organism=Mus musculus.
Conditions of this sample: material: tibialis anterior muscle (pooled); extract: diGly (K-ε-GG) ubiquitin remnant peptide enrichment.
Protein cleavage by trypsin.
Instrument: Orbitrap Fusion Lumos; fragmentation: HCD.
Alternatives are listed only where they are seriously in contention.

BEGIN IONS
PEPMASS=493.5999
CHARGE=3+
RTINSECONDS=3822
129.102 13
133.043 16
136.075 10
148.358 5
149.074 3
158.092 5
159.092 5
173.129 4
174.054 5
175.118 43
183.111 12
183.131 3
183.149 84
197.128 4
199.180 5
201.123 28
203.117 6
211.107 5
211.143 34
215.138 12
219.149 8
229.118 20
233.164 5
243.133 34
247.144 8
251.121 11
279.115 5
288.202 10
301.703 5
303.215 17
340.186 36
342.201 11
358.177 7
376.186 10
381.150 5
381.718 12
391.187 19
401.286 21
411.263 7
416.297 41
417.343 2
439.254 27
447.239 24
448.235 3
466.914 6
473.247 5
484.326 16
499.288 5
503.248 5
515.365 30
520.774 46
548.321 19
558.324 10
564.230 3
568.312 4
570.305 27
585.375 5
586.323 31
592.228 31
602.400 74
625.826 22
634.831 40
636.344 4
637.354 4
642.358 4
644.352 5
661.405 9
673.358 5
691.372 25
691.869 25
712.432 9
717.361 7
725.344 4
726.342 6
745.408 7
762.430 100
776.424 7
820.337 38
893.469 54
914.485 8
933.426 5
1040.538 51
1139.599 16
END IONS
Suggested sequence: PLEVFMC[+57.0215]SVLKR - high, 99%
Formula: C66H111N17O17S2 | Precursor error: -0.4 ppm | Share of listed intensity explained: 76% | Bonds covered: 11 of 11 | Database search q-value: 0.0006 | Protein: Small COPII coat GTPase SAR1B (Sar1b, Q9CQC9) | Organism: Mus musculus | Neutral mass: 1477.778 Da | Order taken from the database: none
Explained peaks:
- 175.12: y1+
- 303.22: y2+
- 416.30: y3+
- 515.37: y4+
- 602.40: y5+
- 301.70: y5++
- 762.43: y6+
- 381.72: y6++
- 893.47: y7+
- 447.24: y7++
- 1040.54: y8+
- 520.77: y8++
- 1139.60: y9+
- 570.31: y9++
- 634.83: y10++
- 691.37: y11++
- 211.14: b2+
- 340.19: b3+
- 439.25: b4+
- 586.32: b5+
- 717.36: b6+
- 158.09: y1-NH3+
- 585.38: y5-NH3+
- 745.41: y6-NH3+
- 625.83: y10-H2O++
- 568.31: b5-H2O+
- 183.15: a2+
- 411.26: a4+
- 201.12: int EV-CO
- 211.11: int EV-H2O
- 215.14: int LE-CO
- 219.15: int VF-CO
- 229.12: int EV
- 243.13: int LE
- 247.14: int VF
- 251.12: int FM-CO
- 279.12: int FM
- 342.20: int LEV
- 358.18: int EVF-H2O
- 376.19: int EVF
- 133.04: Imm-C(cam)
- 691.87: y11++ M+1